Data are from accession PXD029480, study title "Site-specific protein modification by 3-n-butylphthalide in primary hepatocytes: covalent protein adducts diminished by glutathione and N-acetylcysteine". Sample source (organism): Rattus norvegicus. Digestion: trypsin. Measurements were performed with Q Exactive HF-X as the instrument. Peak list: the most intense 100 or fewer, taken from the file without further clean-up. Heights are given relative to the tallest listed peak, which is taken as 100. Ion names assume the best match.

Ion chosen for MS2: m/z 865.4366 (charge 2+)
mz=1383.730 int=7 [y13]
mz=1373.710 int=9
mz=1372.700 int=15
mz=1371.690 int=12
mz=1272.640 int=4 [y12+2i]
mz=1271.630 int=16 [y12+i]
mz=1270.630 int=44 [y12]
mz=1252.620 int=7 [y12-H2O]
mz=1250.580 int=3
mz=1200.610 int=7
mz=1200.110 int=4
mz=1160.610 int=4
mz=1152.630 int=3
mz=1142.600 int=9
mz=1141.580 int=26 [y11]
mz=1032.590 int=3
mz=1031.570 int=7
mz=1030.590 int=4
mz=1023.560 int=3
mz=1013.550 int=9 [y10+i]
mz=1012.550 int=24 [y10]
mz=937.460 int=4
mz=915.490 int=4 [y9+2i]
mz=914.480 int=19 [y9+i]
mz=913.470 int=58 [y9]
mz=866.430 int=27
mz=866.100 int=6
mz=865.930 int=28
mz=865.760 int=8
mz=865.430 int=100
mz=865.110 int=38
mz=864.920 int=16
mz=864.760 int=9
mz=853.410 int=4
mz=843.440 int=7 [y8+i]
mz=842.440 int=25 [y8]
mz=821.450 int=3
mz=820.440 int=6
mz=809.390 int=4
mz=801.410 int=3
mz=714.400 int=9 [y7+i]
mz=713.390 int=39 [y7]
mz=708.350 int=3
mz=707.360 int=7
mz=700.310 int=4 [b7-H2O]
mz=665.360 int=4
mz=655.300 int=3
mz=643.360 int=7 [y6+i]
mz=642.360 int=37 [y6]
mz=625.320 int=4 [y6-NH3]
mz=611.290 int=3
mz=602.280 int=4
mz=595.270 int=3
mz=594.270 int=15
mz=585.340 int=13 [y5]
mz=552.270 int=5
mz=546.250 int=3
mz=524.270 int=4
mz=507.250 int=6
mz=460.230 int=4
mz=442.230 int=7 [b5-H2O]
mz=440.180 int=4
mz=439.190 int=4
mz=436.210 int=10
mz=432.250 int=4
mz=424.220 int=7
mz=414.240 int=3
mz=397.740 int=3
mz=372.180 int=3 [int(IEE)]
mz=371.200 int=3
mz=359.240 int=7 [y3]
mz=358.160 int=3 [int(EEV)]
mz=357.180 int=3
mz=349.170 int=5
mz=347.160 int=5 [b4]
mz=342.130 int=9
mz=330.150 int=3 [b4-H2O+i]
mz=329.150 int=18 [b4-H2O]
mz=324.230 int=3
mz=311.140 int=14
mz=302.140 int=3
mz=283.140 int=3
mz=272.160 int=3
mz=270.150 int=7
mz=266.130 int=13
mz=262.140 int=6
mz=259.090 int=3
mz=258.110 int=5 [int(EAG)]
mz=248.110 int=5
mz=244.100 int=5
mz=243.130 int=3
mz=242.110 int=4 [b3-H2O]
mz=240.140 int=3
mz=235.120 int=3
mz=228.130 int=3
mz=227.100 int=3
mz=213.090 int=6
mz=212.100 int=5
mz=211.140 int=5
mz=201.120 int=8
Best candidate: ATSSIEEVAEAGPEALR [99%]
Modifications: none
Error: +3.3 ppm
Matched intensity: 43%
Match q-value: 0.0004
Protein: 2-Hydroxyacid oxidase 1 (Hao1, B0BNF9)
Residues: 111-127
Species: Rattus norvegicus
Observed mass: 1728.859 Da
Cleavage: one end was not made by the enzyme